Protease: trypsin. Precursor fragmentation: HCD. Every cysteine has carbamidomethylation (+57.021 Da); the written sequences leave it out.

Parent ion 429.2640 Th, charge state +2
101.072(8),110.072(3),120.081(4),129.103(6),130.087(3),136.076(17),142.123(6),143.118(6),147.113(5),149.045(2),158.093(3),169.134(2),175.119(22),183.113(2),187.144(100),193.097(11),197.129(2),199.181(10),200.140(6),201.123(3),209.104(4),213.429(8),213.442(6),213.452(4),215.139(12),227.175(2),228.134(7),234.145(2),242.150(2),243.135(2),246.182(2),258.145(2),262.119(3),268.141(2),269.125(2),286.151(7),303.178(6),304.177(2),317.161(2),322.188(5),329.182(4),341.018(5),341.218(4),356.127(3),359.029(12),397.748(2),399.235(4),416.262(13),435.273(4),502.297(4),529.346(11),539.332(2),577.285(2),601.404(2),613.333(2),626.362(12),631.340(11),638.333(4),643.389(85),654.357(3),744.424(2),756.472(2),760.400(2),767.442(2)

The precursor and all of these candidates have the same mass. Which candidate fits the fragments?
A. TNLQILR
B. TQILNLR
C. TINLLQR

C.

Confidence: 0.99
Peak assignments: 101.072: immonium Q; 158.093: y1-NH3+; 175.119: y1+; 187.144: a2+; 197.129: b2-H2O+; 199.181: LL-CO internal; 200.140: IN-CO internal; 215.139: b2+; 227.175: LL internal; 228.134: IN internal; 242.150: LQ internal; 286.151: y2-NH3+; 303.178: y2+; 329.182: b3+; 341.218: INL internal; 399.235: y3-NH3+; 416.262: y3+; 529.346: y4+; 626.362: y5-NH3+; 643.389: y5+; 756.472: y6+